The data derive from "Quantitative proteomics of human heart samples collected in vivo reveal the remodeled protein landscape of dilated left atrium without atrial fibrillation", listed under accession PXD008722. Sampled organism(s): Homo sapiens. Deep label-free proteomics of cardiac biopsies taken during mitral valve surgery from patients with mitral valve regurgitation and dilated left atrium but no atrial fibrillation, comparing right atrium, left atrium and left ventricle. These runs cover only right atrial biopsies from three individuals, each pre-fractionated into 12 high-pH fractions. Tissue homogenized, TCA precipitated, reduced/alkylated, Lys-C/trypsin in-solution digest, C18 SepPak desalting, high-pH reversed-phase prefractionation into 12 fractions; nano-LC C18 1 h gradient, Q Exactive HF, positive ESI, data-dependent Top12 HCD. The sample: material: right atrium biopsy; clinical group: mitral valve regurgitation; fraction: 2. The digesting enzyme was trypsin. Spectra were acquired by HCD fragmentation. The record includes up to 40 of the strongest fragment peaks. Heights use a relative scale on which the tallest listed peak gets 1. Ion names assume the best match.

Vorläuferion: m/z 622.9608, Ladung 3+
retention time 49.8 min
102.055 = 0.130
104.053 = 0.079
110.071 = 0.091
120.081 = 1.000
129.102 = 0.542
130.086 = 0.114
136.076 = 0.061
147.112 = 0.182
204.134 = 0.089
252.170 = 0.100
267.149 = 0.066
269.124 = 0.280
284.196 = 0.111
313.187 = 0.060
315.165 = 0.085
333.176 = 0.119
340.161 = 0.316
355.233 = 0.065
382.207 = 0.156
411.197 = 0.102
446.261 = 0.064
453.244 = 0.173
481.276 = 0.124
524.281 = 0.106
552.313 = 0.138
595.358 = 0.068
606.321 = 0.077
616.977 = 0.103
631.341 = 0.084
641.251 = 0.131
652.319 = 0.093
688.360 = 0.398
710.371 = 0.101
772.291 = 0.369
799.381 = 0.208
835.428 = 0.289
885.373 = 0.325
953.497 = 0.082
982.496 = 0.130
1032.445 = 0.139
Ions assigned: {"imm. E": 102.055, "imm. M": 104.053, "imm. H": 110.071, "imm. F": 120.081, "y1-H2O": 129.102, "y1-NH3": 130.086, "y1": 147.112, "y2": 204.134, "y3-H2O": 315.165, "y3": 333.176, "a3": 340.161, "y4": 446.261, "y6": 631.341, "b6": 641.251, "y7": 688.360, "b7": 772.291, "y8": 835.428, "b8": 885.373, "y9": 982.496, "b9": 1032.445}
What it could be:
1. TEHGSEMLFFGNAIEGK | confident
Mods: none | Chemical formula: C82H123N21O27S | Calculated mass: 1865.8618 Da | Precursor error: -0.7 ppm | Explained intensity: 67% | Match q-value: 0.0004 | Taxon: Homo sapiens | Precursor neutral mass: 1865.861 Da | Order taken from the database: T1-E6, N12-A13